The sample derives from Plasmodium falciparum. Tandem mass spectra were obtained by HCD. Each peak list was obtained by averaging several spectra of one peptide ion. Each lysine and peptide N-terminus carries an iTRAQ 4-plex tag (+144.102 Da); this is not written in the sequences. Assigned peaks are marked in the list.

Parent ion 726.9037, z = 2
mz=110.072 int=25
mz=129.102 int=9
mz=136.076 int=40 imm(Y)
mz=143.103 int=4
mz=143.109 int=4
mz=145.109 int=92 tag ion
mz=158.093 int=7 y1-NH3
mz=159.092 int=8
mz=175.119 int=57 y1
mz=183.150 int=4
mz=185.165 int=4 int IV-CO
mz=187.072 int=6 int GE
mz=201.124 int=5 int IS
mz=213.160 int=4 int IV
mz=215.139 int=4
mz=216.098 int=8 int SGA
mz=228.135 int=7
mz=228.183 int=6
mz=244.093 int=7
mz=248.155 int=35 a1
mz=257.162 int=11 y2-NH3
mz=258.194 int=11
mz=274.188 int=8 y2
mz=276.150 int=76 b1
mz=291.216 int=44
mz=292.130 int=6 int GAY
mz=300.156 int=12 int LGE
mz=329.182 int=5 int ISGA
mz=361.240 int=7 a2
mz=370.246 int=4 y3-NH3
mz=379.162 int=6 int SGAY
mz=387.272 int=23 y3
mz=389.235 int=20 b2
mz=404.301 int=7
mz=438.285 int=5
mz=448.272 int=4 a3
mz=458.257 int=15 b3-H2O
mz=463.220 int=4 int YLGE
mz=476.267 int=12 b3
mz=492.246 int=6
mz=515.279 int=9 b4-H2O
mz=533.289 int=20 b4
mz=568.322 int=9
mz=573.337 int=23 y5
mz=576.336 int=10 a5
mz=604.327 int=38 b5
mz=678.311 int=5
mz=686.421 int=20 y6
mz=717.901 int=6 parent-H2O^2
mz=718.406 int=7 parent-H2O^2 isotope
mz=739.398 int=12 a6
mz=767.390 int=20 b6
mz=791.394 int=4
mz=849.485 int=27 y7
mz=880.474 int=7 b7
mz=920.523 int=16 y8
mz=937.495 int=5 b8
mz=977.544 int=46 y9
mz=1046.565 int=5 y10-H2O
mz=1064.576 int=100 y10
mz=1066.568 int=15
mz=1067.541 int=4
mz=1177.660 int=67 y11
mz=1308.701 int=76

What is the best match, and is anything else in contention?
1. MISGAYLGEIVR (very high, 99%)

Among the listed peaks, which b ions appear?
b1, b2, b3, b4, b5, b6, b7 and b8.

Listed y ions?
y1, y2, y3, y5, y6, y7, y8, y9, y10 and y11.

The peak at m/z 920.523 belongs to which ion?
At m/z 920.523: y8, corresponding to the last 8 residues (AYLGEIVR), charge 1+.